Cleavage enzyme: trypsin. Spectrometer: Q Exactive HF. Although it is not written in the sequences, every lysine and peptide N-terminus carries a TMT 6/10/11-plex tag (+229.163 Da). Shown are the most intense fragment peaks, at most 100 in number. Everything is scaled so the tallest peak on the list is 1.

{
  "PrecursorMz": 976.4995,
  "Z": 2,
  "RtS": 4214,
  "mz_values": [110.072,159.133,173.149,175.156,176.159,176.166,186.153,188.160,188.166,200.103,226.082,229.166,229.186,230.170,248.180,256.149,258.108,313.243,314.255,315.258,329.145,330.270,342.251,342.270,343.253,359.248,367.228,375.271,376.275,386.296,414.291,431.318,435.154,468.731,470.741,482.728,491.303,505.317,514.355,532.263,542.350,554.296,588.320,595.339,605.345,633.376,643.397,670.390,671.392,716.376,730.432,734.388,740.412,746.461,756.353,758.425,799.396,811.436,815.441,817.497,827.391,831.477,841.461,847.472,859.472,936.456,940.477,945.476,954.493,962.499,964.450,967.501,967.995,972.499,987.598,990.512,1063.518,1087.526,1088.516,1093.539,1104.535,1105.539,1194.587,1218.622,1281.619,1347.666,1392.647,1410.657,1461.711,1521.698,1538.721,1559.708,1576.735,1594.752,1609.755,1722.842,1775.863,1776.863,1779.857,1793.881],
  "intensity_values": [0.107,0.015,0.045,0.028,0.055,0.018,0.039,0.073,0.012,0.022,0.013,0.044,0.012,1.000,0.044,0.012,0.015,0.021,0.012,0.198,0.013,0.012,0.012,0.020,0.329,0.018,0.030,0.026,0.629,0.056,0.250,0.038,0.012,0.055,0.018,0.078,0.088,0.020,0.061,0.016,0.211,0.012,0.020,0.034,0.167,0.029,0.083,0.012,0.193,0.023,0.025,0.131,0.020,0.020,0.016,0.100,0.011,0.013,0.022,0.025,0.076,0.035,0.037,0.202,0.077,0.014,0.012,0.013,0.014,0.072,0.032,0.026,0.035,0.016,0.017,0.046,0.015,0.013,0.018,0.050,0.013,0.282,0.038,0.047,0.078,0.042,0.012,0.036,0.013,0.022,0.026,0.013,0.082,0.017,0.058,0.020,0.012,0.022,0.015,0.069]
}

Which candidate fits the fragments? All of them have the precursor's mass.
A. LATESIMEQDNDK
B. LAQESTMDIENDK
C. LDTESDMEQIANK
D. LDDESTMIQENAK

LAQESTMDIENDK, labeled B.

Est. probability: 99%
Labelled peaks:
AQ internal: 200.103
intact tag: 230.170
QE internal: 258.108
a1+: 315.258
AQE internal: 329.145
b1+: 343.253
y1-NH3+: 359.248
y1+: 376.275
a2+: 386.296
b2+: 414.291
STMD internal: 435.154
y2+: 491.303
a3+: 514.355
b3+: 542.350
y3-NH3+: 588.320
y3+: 605.345
a4+: 643.397
b4+: 671.392
y4-H2O+: 716.376
a5+: 730.432
y4+: 734.388
b5-H2O+: 740.412
b5+: 758.425
a6+: 831.477
b6-H2O+: 841.461
y5+: 847.472
b6+: 859.472
y6-NH3+: 945.476
y6+: 962.499
p-H2O++: 967.501
p-NH3++: 967.995
b7-H2O+: 972.499
b7+: 990.512
b8-H2O+: 1087.526
b8-NH3+: 1088.516
y7+: 1093.539
b8+: 1105.539
y8+: 1194.587
b9+: 1218.622
y9+: 1281.619
b10+: 1347.666
y10-H2O+: 1392.647
y10+: 1410.657
b11+: 1461.711
y11-NH3+: 1521.698
y11+: 1538.721
b12-NH3+: 1559.708
b12+: 1576.735
y12+: 1609.755